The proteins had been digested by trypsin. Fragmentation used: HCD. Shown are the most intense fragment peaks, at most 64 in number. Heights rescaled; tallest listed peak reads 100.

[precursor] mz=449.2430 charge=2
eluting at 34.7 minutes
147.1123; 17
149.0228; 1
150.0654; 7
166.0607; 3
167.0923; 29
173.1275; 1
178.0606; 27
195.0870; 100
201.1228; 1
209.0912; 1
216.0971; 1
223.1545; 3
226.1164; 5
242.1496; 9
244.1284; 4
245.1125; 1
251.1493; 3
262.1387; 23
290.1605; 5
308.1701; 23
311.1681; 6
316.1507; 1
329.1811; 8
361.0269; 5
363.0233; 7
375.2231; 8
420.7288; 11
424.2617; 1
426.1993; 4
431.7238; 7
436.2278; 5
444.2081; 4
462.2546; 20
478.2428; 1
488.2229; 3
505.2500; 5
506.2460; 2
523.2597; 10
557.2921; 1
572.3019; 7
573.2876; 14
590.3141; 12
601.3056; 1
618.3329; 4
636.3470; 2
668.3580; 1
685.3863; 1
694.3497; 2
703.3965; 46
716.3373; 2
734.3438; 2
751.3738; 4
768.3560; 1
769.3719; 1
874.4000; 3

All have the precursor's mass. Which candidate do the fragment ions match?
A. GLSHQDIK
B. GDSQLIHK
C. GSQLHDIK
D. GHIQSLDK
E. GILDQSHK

Option: D; peptide: GHIQSLDK.

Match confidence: 99%
Labelled peaks: 147.1123 = y1, 167.0923 = a2, 173.1275 = SL-CO internal, 195.0870 = b2, 201.1228 = SL internal, 216.0971 = QS internal, 223.1545 = HI-CO internal, 242.1496 = IQ internal, 244.1284 = y2-H2O, 245.1125 = y2-NH3, 251.1493 = HI internal, 262.1387 = y2, 290.1605 = b3-H2O, 308.1701 = b3, 311.1681 = IQS-H2O internal, 316.1507 = SLD internal, 329.1811 = IQS internal, 375.2231 = y3, 420.7288 = y7++, 436.2278 = b4, 444.2081 = QSLD internal, 462.2546 = y4, 505.2500 = b5-H2O, 523.2597 = b5, 572.3019 = y5-H2O, 573.2876 = y5-NH3, 590.3141 = y5, 618.3329 = b6-H2O, 636.3470 = b6, 685.3863 = y6-H2O, 703.3965 = y6, 734.3438 = b7-NH3, 751.3738 = b7